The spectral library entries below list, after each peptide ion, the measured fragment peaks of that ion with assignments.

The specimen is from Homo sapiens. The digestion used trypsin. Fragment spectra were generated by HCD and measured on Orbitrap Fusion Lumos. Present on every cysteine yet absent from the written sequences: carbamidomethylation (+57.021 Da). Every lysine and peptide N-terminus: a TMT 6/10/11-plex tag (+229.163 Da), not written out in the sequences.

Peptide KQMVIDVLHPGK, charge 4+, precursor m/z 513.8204
110.07, 37.4 = immonium H
120.08, 1.7
136.08, 1.7
175.12, 1.0
178.31, 1.0
178.33, 3.3
199.18, 1.6
230.17, 8.0 = cleaved tag
235.12, 1.3 = internal HP
265.68, 22.0 = y(3)++
325.20, 3.2
334.21, 3.5 = y(4)++
358.25, 2.3 = b(2)++
375.24, 1.3
376.28, 11.4 = y(1)
408.73, 5.8
409.77, 2.3
423.77, 6.2 = b(3)++
424.28, 1.9
433.30, 24.0 = y(2)
440.28, 2.0 = y(6)++
444.26, 1.5
459.30, 3.0
473.30, 9.9 = b(4)++
488.81, 1.8
509.79, 1.3
515.84, 1.1
529.34, 1.8
529.84, 6.0 = b(5)++
530.35, 59.6 = y(3)
538.36, 1.1
548.88, 4.1
551.36, 1.7
562.35, 2.5
586.85, 2.7
587.36, 100.0 = b(6)++
618.89, 3.6
622.89, 4.0
623.88, 1.2
627.70, 1.1
632.38, 3.5
632.71, 4.6
636.39, 1.7
636.89, 39.1 = b(7)++
649.39, 1.3 = y(4)-H2O
667.41, 1.8 = y(4)
679.43, 2.0
691.43, 1.1
691.94, 1.6
692.44, 1.7
692.94, 1.7
693.43, 14.8 = b(8)++
761.96, 1.1 = b(9)++
799.43, 1.5
816.45, 1.1
855.45, 1.0
945.58, 1.1
1017.58, 1.4
1018.59, 1.6
1019.59, 1.8
1173.70, 4.4 = b(6)
1272.77, 2.5 = b(7)
1385.85, 1.8 = b(8)
Chance of being right: 0.99

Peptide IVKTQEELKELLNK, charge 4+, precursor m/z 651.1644
110.07, 3.4
120.08, 15.2
136.07, 4.5
175.12, 3.2
178.32, 6.9
178.34, 7.3
185.09, 3.2
230.17, 29.7 = cleaved tag
251.11, 6.0
315.26, 4.1 = a(1)
343.25, 6.2 = b(1)
376.28, 13.8 = y(1)
400.29, 2.6 = b(3)++
442.33, 2.8 = b(2)
471.31, 4.5
489.36, 3.8
490.32, 8.6 = y(2)
514.85, 3.4 = b(5)++
565.34, 4.2
579.37, 3.8 = b(6)++
586.38, 2.9 = b(9)+++
603.40, 7.2 = y(3)
620.40, 2.8
629.39, 7.9 = b(10)+++
640.41, 3.8
643.89, 6.2 = b(7)++
646.66, 4.0 = precursor-H2O++++
646.91, 11.8 = precursor-NH3++++
647.16, 8.0 = precursor-NH3++++ isotope
658.44, 5.3 = y(7)++
667.09, 4.7 = b(11)+++
703.38, 12.6
704.78, 4.4 = b(12)+++
716.49, 6.2 = y(4)
721.11, 3.5
722.97, 3.5 = y(8)++
742.80, 3.4 = b(13)+++
749.13, 3.2
753.80, 7.0 = y(13)+++
775.46, 4.2
787.48, 4.9 = y(9)++
791.50, 7.6
801.50, 3.2
802.45, 14.5
803.45, 20.2
809.83, 3.6
810.17, 6.0
815.51, 14.8
815.84, 49.4
816.18, 100.0
845.53, 4.5 = y(5)
851.51, 2.9 = y(10)++
897.98, 3.7
898.98, 4.6
902.54, 4.5
922.55, 4.3
949.52, 3.9
950.52, 9.8
1033.57, 3.1
1051.57, 4.1
1053.15, 3.6
1137.69, 2.8
1144.69, 4.1
1145.20, 7.0
Chance of being right: 0.99

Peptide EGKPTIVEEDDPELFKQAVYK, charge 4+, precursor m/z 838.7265
178.32, 63.4
178.34, 10.5
227.10, 8.5 = internal PE
230.17, 45.7 = cleaved tag
359.21, 6.4 = b(1)
373.25, 8.4
376.28, 16.6 = y(1)
387.25, 17.5 = b(3)++
472.30, 7.8
486.30, 14.2 = b(5)++
528.85, 23.6
539.34, 19.6 = y(2)
540.35, 5.1
542.34, 5.4
542.84, 24.6 = b(6)++
578.38, 6.0
592.38, 20.8 = b(7)++
597.89, 7.3 = y(6)++
618.38, 5.3
638.41, 17.2 = y(3)
642.90, 5.6
656.90, 26.2 = b(8)++
671.42, 7.6 = y(7)++
709.45, 16.6 = y(4)
721.42, 8.1 = b(9)++
727.96, 9.8 = y(8)++
763.46, 6.1
773.49, 9.6 = b(3)
778.93, 15.3 = b(10)++
806.97, 9.1
814.45, 5.4
820.47, 5.6 = y(5)-NH3
827.44, 10.7 = b(11)-H2O++
827.96, 8.2
834.23, 6.1 = precursor-H2O++++
834.47, 9.4 = precursor-NH3++++
834.72, 8.6 = precursor-NH3++++ isotope
836.45, 73.5 = b(11)++
840.51, 8.4
841.01, 100.0 = y(10)++
881.82, 11.7 = b(17)+++
898.52, 6.2 = y(11)++
899.03, 7.6 = y(11)++ isotope
905.49, 5.9
905.85, 8.3
930.54, 6.0
938.53, 7.8 = b(19)+++
949.50, 6.3 = b(13)++
949.97, 5.6
956.54, 7.4
1021.06, 6.6
1043.62, 5.4
1060.57, 7.4
1062.37, 5.2
1065.59, 11.0
1065.93, 26.7
1076.57, 6.2 = y(14)-NH3++
1085.09, 7.9
1134.60, 6.6 = y(15)++
1194.74, 6.0
1290.70, 9.3
1516.78, 6.0
1520.31, 6.1
1526.89, 6.4
Chance of being right: 0.99

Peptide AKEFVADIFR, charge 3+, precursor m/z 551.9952
110.07, 48.9
120.08, 86.2 = immonium F
136.08, 36.5
159.09, 12.6
173.13, 32.5
175.12, 54.7 = y(1)
178.32, 37.4
183.11, 10.3
183.15, 7.6
197.13, 10.5
201.12, 19.6
215.14, 14.2
221.13, 39.2
228.13, 9.4
230.17, 65.7 = cleaved tag
249.12, 47.6
277.12, 35.7
303.22, 8.6
339.17, 7.5
376.28, 34.7
378.17, 8.9
394.26, 7.4 = b(3)++
416.30, 12.6
433.30, 18.9
435.27, 35.9 = y(3)
442.23, 9.4
460.26, 12.8
466.60, 11.9
466.94, 18.3
467.79, 8.9 = b(4)++
475.35, 12.1
475.77, 7.5
475.93, 17.9
499.96, 9.0
503.33, 10.0
529.38, 12.8
532.79, 16.0
539.28, 9.5
577.28, 11.2
580.37, 31.5
589.33, 10.7
610.36, 100.0 = b(7)++
630.87, 9.9
631.37, 11.3
643.36, 18.2
644.87, 40.2
646.34, 10.0
658.42, 24.7
666.90, 9.2 = b(8)++
675.41, 8.7
679.43, 21.9
699.90, 8.2
712.90, 11.8
713.40, 12.2
748.93, 14.4
749.43, 36.6
749.93, 47.7
787.47, 52.7
875.45, 10.6
950.53, 50.4
1047.55, 18.6
1064.57, 60.0
1177.65, 31.5
1306.70, 10.7
Chance of being right: 0.99

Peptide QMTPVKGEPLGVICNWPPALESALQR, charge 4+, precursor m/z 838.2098
120.08, 4.3
132.08, 4.2
133.04, 3.9 = immonium C(cam)
136.08, 5.3
159.09, 41.6 = immonium W
169.10, 3.9 = internal PA
175.12, 8.9 = y(1)
178.32, 16.0
178.34, 4.5
230.17, 13.4 = cleaved tag
268.17, 3.7 = internal PLG
275.08, 6.8 = internal CN
358.23, 6.7 = b(1)
376.28, 4.5
489.27, 7.3 = b(2)
492.78, 12.7 = y(9)++
541.30, 54.8 = y(10)++
572.35, 11.9 = b(6)++
574.33, 13.2 = y(5)
590.32, 10.3 = b(3)
591.31, 3.9
600.86, 4.5 = b(7)++
651.38, 5.8
665.38, 53.0 = b(8)++
666.38, 5.2
703.37, 10.2 = y(6)
713.91, 4.7 = b(9)++
736.07, 3.6
742.07, 3.9
742.41, 6.5
744.40, 7.5
751.40, 4.1
752.14, 3.6
756.45, 7.3
757.08, 7.7
770.45, 18.7 = b(10)++
779.43, 3.6
786.44, 4.0 = b(5)
798.46, 5.2
798.96, 66.6 = b(11)++
816.46, 11.3 = y(7)
833.97, 3.6
834.49, 18.3
848.00, 4.3
848.50, 75.1 = b(12)++
887.50, 15.7 = y(8)
905.04, 33.9 = b(13)++
907.48, 4.6
939.54, 5.1
971.05, 4.8
984.55, 64.5 = y(9)
996.57, 6.5
1028.07, 4.7
1033.56, 3.8 = b(15)-NH3++
1041.58, 3.9
1042.07, 40.3 = b(15)++
1063.59, 3.6 = y(10)-H2O
1064.58, 6.0 = y(10)-NH3
1081.60, 100.0 = y(10)
1121.12, 6.4
1135.13, 3.9
1135.61, 6.3
1267.69, 4.4 = y(11)
1329.75, 7.3 = b(8)
Chance of being right: 0.99